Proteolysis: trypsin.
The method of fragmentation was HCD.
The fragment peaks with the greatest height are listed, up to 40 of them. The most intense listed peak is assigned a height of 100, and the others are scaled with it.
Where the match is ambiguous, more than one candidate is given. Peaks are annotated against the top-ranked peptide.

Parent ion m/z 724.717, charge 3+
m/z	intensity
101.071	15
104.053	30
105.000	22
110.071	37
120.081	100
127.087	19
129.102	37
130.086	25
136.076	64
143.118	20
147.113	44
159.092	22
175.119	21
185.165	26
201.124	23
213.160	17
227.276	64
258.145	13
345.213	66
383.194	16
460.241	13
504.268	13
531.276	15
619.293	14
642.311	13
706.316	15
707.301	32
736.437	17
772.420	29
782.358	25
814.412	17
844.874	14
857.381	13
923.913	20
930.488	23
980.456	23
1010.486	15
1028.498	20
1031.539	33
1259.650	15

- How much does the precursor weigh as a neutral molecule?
  Result 2171.129 Da; calc: (m/z − 1.00728) × 3.

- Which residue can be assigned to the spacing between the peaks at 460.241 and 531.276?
  The residue mass of alanine (A) is 71.037, which matches the gap of 71.035.

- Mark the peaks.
  a1	101.071
y1-18	129.102
y1-17	130.086
y1	147.113
Imm-W	159.092
y3	345.213
b4-17	383.194
y4	460.241
y5	531.276
y6-17	642.311
y7	772.420
b7	814.412
y9	930.488
b9-18	1010.486
b9	1028.498
y10	1031.539
y12	1259.650

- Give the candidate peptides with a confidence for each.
  QLSALDWVDITSALQADPTK (fairly confident)

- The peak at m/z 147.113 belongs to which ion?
  The ion observed at m/z 147.113 is y1. It represents the last residue (K), charge 1+.

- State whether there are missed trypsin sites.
  None present.